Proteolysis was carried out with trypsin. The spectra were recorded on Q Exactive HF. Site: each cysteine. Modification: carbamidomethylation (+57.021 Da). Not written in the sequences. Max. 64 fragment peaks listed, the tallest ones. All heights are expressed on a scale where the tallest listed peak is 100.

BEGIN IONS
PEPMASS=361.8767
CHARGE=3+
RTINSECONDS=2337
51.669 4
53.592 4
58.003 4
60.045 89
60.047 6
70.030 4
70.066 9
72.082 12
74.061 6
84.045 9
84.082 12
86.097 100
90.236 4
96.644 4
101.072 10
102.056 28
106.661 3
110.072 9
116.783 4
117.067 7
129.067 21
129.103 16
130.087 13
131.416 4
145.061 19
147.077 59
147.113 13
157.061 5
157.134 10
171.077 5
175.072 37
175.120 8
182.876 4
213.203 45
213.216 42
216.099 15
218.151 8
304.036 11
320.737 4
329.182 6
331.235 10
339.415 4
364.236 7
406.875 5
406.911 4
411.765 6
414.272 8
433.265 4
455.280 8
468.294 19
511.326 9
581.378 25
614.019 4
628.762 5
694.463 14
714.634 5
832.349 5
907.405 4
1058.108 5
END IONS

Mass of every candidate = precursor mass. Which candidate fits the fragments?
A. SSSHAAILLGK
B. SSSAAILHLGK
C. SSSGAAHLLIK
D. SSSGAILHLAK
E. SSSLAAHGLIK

Option D. Matched fragment ions of the b and y series: 5 for A, 5 for B, 6 for C, 10 for D and 5 for E.

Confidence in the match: confident, 99%
Interpreted peaks:
60.045  a1
74.061  y1 2+
84.082  K-NH3 immonium
86.097  L/I immonium
101.072  int(GA-CO)
110.072  H immonium
117.067  int(SG-CO)
129.067  int(GA)
129.103  y1-H2O
130.087  y1-NH3
145.061  int(SG)
147.077  a2
147.113  y1
157.061  b2-H2O
175.072  b2
216.099  int(SGA)
218.151  y2
329.182  int(SGAI)
331.235  y3
364.236  int(ILH)
411.765  y8 2+
455.280  y9 2+
468.294  y4
581.378  y5
694.463  y6